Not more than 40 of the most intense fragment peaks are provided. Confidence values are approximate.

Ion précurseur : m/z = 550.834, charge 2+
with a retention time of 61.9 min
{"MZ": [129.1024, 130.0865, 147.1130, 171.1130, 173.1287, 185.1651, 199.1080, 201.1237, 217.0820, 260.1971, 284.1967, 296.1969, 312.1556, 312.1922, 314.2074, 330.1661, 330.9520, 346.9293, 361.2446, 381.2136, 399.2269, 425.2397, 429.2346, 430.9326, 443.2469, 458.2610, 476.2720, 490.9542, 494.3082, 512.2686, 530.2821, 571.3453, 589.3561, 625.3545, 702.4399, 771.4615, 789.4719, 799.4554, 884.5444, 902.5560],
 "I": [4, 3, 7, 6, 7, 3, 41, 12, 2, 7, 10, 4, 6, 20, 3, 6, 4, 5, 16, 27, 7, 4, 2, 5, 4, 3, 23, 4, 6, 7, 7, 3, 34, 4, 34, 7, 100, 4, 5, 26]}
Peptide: [Acetyl]-GVLSLIDTLK (confidence 99%)
Modified residues: acetylation on the N-terminus
Chemical formula: C50H89N11O16
Calculated mass: 1099.6489 Da
Share of listed intensity explained: 89%
Cleavages seen: 8 of 9
Neutral mass: 1099.653 Da
What each peak is:
789.4719 → y7
199.1080 → b2
702.4399 → y6
589.3561 → y5
381.2136 → b4-H2O
902.5560 → y8
476.2720 → y4
312.1922 → b3
361.2446 → y3
201.1237 → LS internal
284.1967 → a3
399.2269 → b4
147.1130 → y1
173.1287 → LS-CO internal
260.1971 → y2
771.4615 → y7-H2O
312.1556 → IDT-H2O internal
171.1130 → a2
330.1661 → IDT internal
884.5444 → y8-H2O
443.2469 → LIDT internal
129.1024 → y1-H2O
296.1969 → LSL-H2O internal
458.2610 → y4-H2O
314.2074 → LSL internal
130.0865 → y1-NH3
571.3453 → y5-H2O
217.0820 → DT internal
429.2346 → SLID internal

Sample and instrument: Species: Homo sapiens. The digestion used trypsin. Fragmentation: HCD.